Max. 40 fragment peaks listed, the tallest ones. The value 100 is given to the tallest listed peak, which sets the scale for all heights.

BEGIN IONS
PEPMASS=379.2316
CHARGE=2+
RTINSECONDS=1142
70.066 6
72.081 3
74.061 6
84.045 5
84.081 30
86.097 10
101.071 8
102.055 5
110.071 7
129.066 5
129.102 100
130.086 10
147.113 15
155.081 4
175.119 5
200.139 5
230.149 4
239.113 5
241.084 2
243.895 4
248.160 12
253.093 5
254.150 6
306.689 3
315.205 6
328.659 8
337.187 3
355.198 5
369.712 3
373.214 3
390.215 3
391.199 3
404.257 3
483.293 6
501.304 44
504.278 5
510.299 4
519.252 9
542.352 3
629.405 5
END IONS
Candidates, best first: {"GAKPGVTK": "high, 99%"}
Calculated mass: 756.4494 Da
Share of listed intensity explained: 75%
Bonds covered: 5 of 7
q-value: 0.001
Protein match: DNA-directed RNA polymerase II subunit RPB2 (POLR2B, P30876)
Position in protein: 325-332
Fragment matches: 147.11 = y1 +K; 248.16 = y2 +T; 404.26 = y4 +GV; 501.30 = y5 +P; 629.41 = y6 +K; 315.21 = y6++; 129.07 = b2 +GA; 510.30 = b6; 129.10 = y1-H2O; 130.09 = y1-NH3; 230.15 = y2-H2O; 483.29 = y5-H2O; 306.69 = y6-NH3++; 337.19 = b4-NH3; 101.07 = a2; 254.15 = int PGV; 355.20 = int PGVT; 70.07 = imm P; 72.08 = imm V; 74.06 = imm T; 84.08 = imm K-NH3

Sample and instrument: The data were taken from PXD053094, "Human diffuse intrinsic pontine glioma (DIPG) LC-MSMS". The analysed material came from Homo sapiens. Recorded for this sample: material: anti-Flag immunoprecipitate from whole-cell lysate; extract: Flag affinity pull-down, SDS-PAGE gel bands. Digestion was done with trypsin. How were the spectra acquired? On Q Exactive HF, using HCD.